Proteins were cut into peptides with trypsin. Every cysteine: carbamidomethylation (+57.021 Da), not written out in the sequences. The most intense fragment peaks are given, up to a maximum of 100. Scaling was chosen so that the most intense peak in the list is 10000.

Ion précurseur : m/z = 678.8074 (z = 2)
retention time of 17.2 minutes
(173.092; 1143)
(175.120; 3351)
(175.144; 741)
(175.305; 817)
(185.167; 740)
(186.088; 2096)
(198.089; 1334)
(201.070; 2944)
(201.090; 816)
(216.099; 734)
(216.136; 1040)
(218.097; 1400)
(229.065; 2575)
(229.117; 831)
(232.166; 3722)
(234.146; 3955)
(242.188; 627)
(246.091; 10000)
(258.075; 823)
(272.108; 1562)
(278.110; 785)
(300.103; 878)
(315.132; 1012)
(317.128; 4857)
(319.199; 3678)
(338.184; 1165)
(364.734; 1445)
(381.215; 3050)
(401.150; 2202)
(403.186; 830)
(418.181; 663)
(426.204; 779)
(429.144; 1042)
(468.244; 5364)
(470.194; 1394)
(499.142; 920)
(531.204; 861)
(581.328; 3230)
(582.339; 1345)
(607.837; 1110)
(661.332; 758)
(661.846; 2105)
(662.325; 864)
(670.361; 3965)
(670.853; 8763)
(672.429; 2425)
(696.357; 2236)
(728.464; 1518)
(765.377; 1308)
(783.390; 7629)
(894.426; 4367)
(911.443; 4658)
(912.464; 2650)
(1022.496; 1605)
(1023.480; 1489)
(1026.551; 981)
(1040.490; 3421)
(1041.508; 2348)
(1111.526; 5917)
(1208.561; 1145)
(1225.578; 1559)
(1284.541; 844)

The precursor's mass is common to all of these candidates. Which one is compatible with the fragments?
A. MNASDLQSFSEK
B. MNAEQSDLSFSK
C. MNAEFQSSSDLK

B

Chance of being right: 0.99
Annotated peaks:
m/z 234.146: y2
m/z 381.215: y3
m/z 468.244: y4
m/z 581.328: y5
m/z 696.357: y6
m/z 783.390: y7
m/z 911.443: y8
m/z 1040.490: y9
m/z 1111.526: y10
m/z 1225.578: y11
m/z 246.091: b2
m/z 317.128: b3
m/z 216.136: y2-H2O
m/z 765.377: y7-H2O
m/z 894.426: y8-NH3
m/z 1022.496: y9-H2O
m/z 1023.480: y9-NH3
m/z 1208.561: y11-NH3
m/z 229.065: b2-NH3
m/z 300.103: b3-NH3
m/z 429.144: b4-NH3
m/z 218.097: a2
m/z 186.088: internal-NA
m/z 198.089: internal-QS-H2O
m/z 216.099: internal-QS
m/z 229.117: internal-DL
m/z 315.132: internal-NAE